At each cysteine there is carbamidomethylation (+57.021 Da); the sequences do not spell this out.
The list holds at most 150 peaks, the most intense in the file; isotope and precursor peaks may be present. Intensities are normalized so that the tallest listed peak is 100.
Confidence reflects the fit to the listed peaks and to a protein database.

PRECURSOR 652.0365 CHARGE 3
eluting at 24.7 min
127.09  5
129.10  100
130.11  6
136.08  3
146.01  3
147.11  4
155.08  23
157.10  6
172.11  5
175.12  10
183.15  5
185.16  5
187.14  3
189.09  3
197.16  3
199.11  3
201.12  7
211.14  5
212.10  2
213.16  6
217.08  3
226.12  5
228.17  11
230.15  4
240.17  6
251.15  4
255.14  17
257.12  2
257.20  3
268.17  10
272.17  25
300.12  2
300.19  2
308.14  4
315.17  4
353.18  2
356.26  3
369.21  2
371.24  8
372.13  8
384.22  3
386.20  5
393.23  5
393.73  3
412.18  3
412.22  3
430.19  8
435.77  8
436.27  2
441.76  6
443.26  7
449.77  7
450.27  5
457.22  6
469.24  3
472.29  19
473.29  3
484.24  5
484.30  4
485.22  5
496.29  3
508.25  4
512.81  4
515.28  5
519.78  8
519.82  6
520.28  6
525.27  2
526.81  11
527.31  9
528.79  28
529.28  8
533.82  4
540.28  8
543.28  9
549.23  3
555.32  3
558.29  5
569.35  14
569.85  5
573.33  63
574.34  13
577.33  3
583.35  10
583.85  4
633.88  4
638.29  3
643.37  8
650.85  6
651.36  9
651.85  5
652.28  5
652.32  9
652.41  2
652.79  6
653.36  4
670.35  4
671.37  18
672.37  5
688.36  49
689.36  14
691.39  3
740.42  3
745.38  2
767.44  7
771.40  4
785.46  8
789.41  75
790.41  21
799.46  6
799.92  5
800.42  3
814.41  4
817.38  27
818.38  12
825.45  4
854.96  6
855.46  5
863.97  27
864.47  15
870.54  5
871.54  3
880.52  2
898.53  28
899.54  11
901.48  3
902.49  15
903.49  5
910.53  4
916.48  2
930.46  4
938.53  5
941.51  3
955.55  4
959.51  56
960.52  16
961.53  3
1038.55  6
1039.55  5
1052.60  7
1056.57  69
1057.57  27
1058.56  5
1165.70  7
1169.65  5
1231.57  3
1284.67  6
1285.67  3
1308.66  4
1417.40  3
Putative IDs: {"VKKGEKDIPGLTDTTVPR": "confident, 98%"}
Precursor mass error: -0.9 ppm
Matched intensity: 66%
Bonds covered: 14 of 17
Protein's organism: Homo sapiens
Precursor neutral mass: 1953.088 Da
Stretches of unproven order: V1-K2, G4-K6
Annotated peaks: y1+ 175.12, y2+ 272.17, y3+ 371.24, y4+ 472.29, y5+ 573.33, y6+ 688.36, y7+ 789.41, y8+ 902.49, y9+ 959.51, y10+ 1056.57, y10++ 528.79, y11+ 1169.65, y12+ 1284.67, y15++ 799.92, y16++ 863.97, b2+ 228.17, b3+ 356.26, b7+ 785.46, b7++ 393.23, b8+ 898.53, b8++ 449.77, b10+ 1052.60, b10++ 526.81, b11+ 1165.70, b11++ 583.35, b12++ 633.88, b13++ 691.39, y2-NH3+ 255.14, y5-H2O+ 555.32, y6-H2O+ 670.35, y7-H2O+ 771.40, y7-H2O++ 386.20, y9-H2O+ 941.51, y10-H2O+ 1038.55, y10-H2O++ 519.78, y16-H2O++ 854.96, b2-NH3+ 211.14, b7-H2O+ 767.44, b7-H2O++ 384.22, b8-H2O+ 880.52, a8+ 870.54, int. PG-CO 127.09, int. PG 155.08, int. TD-CO 189.09, int. TV 201.12, int. TD 217.08, int. KK 257.20, int. IPG 268.17, int. KGE 315.17, int. PGLT 369.21, int. GEKD 430.19, int. KKGE 443.26, int. PGLTD 484.24, b7++ iso1 393.73, b8++ iso1 450.27, y4+ iso1 473.29, y10-H2O++ iso1 520.28, b10++ iso1 527.31, y10++ iso1 529.28, y5+ iso1 574.34, b11++ iso1 583.85, y6+ iso1 689.36, y7+ iso1 790.41, y15++ iso1 800.42, y16-H2O++ iso1 855.46, y16++ iso1 864.47, a8+ iso1 871.54, b8+ iso1 899.54, y8+ iso1 903.49, y9+ iso1 960.52, y9+ iso2 961.53, y10-H2O+ iso1 1039.55, y10+ iso1 1057.57, y10+ iso2 1058.56, y12+ iso1 1285.67

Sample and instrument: Material from Homo sapiens was analysed. How were the ions fragmented? By HCD.